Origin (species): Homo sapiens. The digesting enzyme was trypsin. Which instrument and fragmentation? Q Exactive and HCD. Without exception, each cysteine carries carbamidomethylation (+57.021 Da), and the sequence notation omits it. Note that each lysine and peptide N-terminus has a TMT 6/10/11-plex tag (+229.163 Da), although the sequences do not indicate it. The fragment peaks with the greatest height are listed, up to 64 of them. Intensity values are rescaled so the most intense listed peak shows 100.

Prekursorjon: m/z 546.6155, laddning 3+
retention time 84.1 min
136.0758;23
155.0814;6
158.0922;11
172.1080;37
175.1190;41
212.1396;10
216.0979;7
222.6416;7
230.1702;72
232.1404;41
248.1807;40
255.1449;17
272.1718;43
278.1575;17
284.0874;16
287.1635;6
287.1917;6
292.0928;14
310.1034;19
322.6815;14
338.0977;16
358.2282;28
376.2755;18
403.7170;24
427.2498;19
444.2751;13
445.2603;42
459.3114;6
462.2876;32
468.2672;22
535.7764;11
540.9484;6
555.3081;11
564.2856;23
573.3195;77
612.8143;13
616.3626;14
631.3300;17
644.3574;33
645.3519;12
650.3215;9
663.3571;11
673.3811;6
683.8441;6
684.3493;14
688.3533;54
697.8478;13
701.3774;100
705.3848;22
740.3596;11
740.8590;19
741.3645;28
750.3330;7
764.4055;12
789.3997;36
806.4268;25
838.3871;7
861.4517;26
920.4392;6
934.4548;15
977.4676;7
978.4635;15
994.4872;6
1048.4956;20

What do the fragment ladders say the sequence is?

Precursor: m/z 546.6155; charge: 3+; neutral mass: 1636.825 Da.

y ladder, starting at 19.018 for water plus a proton, read from the C-terminus:
y1 175.1190: +156.1012 = R
y2 272.1718: +97.0528 = P
y 705.3848: +433.2130 = unidentified residues
y 806.4268: +101.0420 = T
y 994.4872: +188.0604 = possibly G + M, or S + T (order not shown)
Last y -> MH+ (whole peptide): 643.34 = unidentified residues

Series: b; read from: N-terminus; start: a proton (1.007):
b1 287.1917: +286.1844 = G with the terminal +229.16
b2 358.2282: +71.0365 = A
b3 445.2603: +87.0321 = S
b4 573.3195: +128.0592 = Q
b5 644.3574: +71.0379 = A
b6 701.3774: +57.0200 = G

The complement of y 806.4268 lies 131.04 from b 701.3774: M

That gives GASQAGMT[433.2130]PR; these steps do not settle the rest.

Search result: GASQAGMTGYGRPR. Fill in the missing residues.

Gap 433.2130 -> GYGR (433.207)
Peptide mass: 1636.831 Da (calculated).

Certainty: 99%
Peak assignments: 136.08 -> Imm-Y, 158.09 -> y1-17, 175.12 -> y1, 216.10 -> internal-SQ, 230.17 -> intact tag, 255.14 -> y2-17, 272.17 -> y2, 287.19 -> b1, 358.23 -> b2, 403.72 -> y7(2+), 427.25 -> b3-18, 445.26 -> b3, 468.27 -> y4-17, 555.31 -> b4-18, 573.32 -> b4, 616.36 -> a5, 631.33 -> y5-17, 644.36 -> b5, 673.38 -> a6, 683.84 -> b12(2+), 684.35 -> b6-17, 688.35 -> y6-17, 701.38 -> b6, 705.38 -> y6, 789.40 -> y7-17, 806.43 -> y7, 920.44 -> y8-17, 977.47 -> y9-17, 994.49 -> y9, 1048.50 -> y10-17